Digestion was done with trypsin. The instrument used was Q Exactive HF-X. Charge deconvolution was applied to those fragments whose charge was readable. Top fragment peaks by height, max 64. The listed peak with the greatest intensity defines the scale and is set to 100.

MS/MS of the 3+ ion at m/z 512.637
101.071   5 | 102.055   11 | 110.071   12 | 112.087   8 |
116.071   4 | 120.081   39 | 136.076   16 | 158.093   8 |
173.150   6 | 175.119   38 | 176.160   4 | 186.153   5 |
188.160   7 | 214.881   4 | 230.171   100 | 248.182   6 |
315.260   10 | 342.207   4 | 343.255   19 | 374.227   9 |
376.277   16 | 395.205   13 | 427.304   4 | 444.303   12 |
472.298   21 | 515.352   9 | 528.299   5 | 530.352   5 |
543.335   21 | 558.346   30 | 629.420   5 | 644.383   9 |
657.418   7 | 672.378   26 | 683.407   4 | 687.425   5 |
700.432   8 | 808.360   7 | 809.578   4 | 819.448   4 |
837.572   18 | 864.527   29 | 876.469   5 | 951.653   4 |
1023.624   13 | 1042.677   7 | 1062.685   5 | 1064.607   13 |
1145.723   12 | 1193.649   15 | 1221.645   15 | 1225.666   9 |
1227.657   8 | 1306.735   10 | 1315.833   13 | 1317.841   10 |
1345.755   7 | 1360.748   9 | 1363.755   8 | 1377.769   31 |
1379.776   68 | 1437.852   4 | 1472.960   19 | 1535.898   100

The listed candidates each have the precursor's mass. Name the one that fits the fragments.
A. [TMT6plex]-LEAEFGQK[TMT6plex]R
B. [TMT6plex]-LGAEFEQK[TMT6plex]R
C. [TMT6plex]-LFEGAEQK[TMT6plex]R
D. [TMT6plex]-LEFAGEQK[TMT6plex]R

A fits best. How many b and y ions does each candidate match? 10 for A, 4 for B, 4 for C and 6 for D.

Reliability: near certain, 99%
Annotated peaks:
  175.119 y1 +R
  864.527 y5
  1064.607 y7 +AE
  1193.649 y8 +E
  343.255 b1 +[TMT6plex]-L
  472.298 b2 +E
  543.335 b3 +A
  672.378 b4 +E
  819.448 b5 +F
  876.469 b6 +G
  158.093 y1-NH3
  515.352 y2-NH3
  700.432 y4-NH3
  315.260 a1
  444.303 a2
  644.383 a4
  1535.898 precursor
  101.071 imm(Q)
  102.055 imm(E)
  112.087 imm(R-NH3)
  120.081 imm(F)
  230.171 cleaved tag